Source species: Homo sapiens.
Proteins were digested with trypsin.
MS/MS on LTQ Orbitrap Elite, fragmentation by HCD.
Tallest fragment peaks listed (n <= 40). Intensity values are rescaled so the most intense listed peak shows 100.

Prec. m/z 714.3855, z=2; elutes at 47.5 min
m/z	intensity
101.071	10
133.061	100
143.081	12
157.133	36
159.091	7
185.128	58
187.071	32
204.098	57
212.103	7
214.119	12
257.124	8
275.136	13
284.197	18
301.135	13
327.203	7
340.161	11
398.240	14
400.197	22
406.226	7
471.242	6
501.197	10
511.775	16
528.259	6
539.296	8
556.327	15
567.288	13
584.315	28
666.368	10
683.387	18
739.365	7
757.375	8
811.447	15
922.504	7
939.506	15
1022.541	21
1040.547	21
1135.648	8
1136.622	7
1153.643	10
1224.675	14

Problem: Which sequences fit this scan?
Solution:
1. ALVNWVQQTLAAN	99%

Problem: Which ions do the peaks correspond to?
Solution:
  133.061 y1
  204.098 y2
  275.136 y3
  185.128 b2
  284.197 b3
  398.240 b4
  584.315 b5
  683.387 b6
  811.447 b7
  939.506 b8
  1040.547 b9
  1153.643 b10
  1224.675 b11
  187.071 y2-NH3
  257.124 y3-H2O
  567.288 b5-NH3
  666.368 b6-NH3
  1022.541 b9-H2O
  157.133 a2
  556.327 a5
  143.081 internal AA
  214.119 internal VN
  327.203 internal LVN
  400.197 internal VNW
  528.259 internal NWVQ
  101.071 imm Q
  159.091 imm W

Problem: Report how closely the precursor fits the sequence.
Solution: Taking 714.3857 as the calculated m/z, the error equals -0.3 ppm.

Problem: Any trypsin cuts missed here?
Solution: No.